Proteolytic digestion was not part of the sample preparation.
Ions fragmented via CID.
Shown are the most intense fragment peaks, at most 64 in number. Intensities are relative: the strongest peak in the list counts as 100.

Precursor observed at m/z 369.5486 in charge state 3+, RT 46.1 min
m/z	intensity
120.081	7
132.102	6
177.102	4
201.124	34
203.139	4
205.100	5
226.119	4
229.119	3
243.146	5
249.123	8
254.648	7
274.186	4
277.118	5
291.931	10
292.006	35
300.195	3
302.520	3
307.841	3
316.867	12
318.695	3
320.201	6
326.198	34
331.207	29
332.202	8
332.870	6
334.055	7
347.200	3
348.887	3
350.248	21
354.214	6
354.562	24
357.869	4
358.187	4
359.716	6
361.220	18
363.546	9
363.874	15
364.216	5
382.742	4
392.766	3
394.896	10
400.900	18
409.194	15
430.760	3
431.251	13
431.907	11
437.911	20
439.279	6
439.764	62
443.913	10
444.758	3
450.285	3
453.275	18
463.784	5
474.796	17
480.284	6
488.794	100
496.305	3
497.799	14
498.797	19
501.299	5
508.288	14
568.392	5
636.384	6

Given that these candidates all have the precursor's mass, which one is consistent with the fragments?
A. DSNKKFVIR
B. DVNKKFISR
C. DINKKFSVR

The answer is DINKKFSVR, option C. b and y ions matched in the spectrum: 1 for A, 1 for B and 10 for C.

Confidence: 99%
Peaks accounted for: 120.08 (immonium F), 201.12 (a2), 229.12 (b2), 254.65 (y4^2+), 274.19 (y2), 318.70 (y5^2+), 331.21 (y8^3+), 361.22 (y3), 363.55 (parent-H2O^3+), 363.87 (parent-NH3^3+), 382.74 (y6^2+), 430.76 (y7-H2O^2+), 431.25 (y7-NH3^2+), 439.76 (y7^2+), 496.31 (y8^2+), 508.29 (y4), 636.38 (y5)